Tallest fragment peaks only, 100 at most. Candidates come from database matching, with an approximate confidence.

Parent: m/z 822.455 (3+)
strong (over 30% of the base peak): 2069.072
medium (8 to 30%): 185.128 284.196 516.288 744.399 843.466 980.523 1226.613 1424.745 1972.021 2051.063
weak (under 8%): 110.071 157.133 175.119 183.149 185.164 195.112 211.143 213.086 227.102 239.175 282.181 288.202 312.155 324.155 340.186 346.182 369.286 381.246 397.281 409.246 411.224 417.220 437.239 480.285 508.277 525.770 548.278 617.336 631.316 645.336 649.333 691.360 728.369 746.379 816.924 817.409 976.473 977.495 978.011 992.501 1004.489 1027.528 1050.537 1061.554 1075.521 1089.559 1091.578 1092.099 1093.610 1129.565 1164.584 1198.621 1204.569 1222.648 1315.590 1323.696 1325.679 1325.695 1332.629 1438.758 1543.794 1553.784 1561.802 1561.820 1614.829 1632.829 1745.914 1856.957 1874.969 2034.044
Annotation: 175.119 is y1 +R | 346.182 is y3 +GN | 417.220 is y4 +A | 516.288 is y5 +V | 631.316 is y6 +D | 744.399 is y7 +L | 843.466 is y8 +V | 980.523 is y9 +H | 1093.610 is y10 +L | 1222.648 is y11 +E | 1323.696 is y12 +T | 1424.745 is y13 +T | 1561.802 is y14 +H | 1632.829 is y15 +A | 816.924 is y15++ | 1745.914 is y16 +L | 1874.969 is y17 +E | 1972.021 is y18 +P | 2069.072 is y19 +P | 1091.578 is y20++ +L | 185.128 is b2 +LA | 284.196 is b3 +V | 397.281 is b4 +L | 1543.794 is y14-H2O | 1614.829 is y15-H2O | 1856.957 is y17-H2O | 2051.063 is y19-H2O | 157.133 is a2 | 369.286 is a4 | 183.149 is internal-LP-CO | 195.112 is internal-PP | 211.143 is internal-LP | 227.102 is internal-PE | 324.155 is internal-PPE | 340.186 is internal-PEL | 381.246 is internal-AVLP | 411.224 is internal-PELA | 437.239 is internal-LPPE | 508.277 is internal-PPELA | 548.278 is internal-PELAH | 645.336 is internal-PPELAH | 649.333 is internal-PELAHT | 110.071 is Imm-H
Putative peptide: LAVLPPELAHTTELHVLDVAGNR (secure, 99%)
Monoisotopic mass: 2464.3438 Da | Stretches of unproven order: L1-A2, G21-N22

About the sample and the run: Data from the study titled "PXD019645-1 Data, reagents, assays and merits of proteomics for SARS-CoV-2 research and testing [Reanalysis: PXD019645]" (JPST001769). Protease for the digest: trypsin. Source instrument: Orbitrap Fusion Lumos.